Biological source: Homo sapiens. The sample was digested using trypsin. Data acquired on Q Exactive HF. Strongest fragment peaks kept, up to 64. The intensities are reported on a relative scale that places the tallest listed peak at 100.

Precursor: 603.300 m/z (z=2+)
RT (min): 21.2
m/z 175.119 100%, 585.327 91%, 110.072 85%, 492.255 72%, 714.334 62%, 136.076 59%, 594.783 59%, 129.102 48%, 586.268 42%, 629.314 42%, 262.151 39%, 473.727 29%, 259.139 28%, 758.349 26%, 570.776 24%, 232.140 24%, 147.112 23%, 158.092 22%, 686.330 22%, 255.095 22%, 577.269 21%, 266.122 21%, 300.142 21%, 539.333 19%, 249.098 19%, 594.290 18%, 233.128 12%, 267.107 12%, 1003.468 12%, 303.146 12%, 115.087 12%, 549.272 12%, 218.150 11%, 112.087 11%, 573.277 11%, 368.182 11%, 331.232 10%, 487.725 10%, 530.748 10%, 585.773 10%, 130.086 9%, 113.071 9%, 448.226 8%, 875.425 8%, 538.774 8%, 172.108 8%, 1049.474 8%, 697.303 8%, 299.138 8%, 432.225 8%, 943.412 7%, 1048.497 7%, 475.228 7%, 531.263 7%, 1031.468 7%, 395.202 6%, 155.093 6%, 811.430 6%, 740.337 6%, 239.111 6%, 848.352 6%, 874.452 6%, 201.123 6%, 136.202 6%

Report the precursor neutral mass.
Subtract 1.00728 from the m/z and multiply the result by 2: 1204.585 Da.

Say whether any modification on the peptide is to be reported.
The answer is no.

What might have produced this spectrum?
GAYREHPYGR (high, 90%)

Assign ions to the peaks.
immonium H = 110.072, immonium R-NH3 = 112.087, immonium Y = 136.076, y1-NH3 = 158.092, y1 = 175.119, y2 = 232.140, EH-CO internal = 239.111, EH-H2O internal = 249.098, EH internal = 267.107, y3 = 395.202, b4 = 448.226, y4-NH3 = 475.228, b8++ = 487.725, y4 = 492.255, y8-NH3++ = 530.748, b5 = 577.269, YREH internal = 586.268, prec-H2O++ = 594.290, prec-NH3++ = 594.783, y5 = 629.314, b6-NH3 = 697.303, b6 = 714.334, y6-H2O = 740.337, y6 = 758.349, a9 = 1003.468, b9 = 1031.468